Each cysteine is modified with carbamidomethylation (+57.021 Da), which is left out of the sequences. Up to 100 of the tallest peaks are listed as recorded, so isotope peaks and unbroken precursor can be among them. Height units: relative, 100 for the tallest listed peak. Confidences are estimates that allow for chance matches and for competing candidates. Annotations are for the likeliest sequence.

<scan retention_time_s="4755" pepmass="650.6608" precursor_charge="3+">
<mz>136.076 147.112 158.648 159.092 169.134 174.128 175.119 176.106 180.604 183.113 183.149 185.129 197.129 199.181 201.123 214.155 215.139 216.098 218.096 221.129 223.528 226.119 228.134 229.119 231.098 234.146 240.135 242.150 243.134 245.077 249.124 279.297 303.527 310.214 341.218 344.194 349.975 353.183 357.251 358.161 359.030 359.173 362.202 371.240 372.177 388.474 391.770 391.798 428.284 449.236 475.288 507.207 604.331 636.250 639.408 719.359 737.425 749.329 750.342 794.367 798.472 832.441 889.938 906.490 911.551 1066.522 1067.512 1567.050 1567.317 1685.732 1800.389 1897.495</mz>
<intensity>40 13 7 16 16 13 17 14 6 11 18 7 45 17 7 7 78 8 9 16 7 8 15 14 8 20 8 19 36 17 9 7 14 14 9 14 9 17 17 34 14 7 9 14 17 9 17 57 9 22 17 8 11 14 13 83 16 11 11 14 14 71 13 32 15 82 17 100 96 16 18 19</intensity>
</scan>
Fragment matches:
ion	m/z
y1 +K	147.112
y2 +S	234.146
y3 +Q	362.202
y4 +I	475.288
y5 +E	604.331
y6 +D	719.359
y7 +L	832.441
b2 +FT	249.124
b4 +EE	507.207
b5 +E	636.250
b6 +L	749.329
y3-H2O	344.194
a2	221.129
Rank 1: FTEEELQQLLDEIQSK
Reliability: firm
Modifications: none; Formula: C85H136N20O32; Calculated monoisotopic mass: 1948.9630 Da; Error: -1.2 ppm; Explained intensity: 19%; Measured neutral mass: 1948.961 Da

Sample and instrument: The sample was sourced from Schistosoma mansoni. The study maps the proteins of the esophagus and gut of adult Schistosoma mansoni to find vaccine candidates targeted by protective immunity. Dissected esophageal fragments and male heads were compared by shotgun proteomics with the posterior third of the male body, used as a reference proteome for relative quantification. Experimental condition: material: esophageal fragment; time: adult, 45 days after mouse infection. The enzyme used for digestion was trypsin.